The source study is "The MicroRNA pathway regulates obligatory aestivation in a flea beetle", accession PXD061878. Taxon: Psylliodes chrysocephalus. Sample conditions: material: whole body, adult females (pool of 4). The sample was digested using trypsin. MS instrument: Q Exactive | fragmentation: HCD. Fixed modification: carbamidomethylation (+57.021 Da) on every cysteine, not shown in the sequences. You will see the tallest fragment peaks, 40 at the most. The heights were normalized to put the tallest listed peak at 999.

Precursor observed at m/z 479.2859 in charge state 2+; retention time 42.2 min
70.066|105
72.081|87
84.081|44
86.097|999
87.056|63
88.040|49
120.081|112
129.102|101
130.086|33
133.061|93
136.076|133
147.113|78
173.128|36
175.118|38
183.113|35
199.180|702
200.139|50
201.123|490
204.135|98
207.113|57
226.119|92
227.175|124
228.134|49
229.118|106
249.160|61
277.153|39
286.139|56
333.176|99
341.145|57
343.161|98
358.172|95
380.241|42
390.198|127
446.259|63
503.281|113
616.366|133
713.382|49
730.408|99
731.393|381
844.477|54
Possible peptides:
1. LIDGLLGEK [confident]
Error: +3.1 ppm; Explained intensity: 67%; Bonds covered: 6 of 8; Species: Psylliodes chrysocephalus; Order taken from the database: G4-L5, G7-E8
Identified fragments:
70.066|105 unknown
72.081|87 unknown
84.081|44 K-NH3 immonium
86.097|999 L/I immonium
87.056|63 unknown
88.040|49 D immonium
120.081|112 unknown
129.102|101 y1-H2O+
130.086|33 y1-NH3+
133.061|93 unknown
136.076|133 unknown
147.113|78 y1+
173.128|36 unknown
175.118|38 unknown
183.113|35 unknown
199.180|702 a2+
200.139|50 unknown
201.123|490 int(ID-CO)
204.135|98 unknown
207.113|57 unknown
226.119|92 unknown
227.175|124 b2+
228.134|49 unknown
229.118|106 int(ID)
249.160|61 unknown
277.153|39 unknown
286.139|56 int(IDG)
333.176|99 y3+
341.145|57 unknown
343.161|98 unknown
358.172|95 unknown
380.241|42 unknown
390.198|127 unknown
446.259|63 y4+
503.281|113 unknown
616.366|133 y6+
713.382|49 y7-H2O+
730.408|99 unknown
731.393|381 y7+
844.477|54 y8+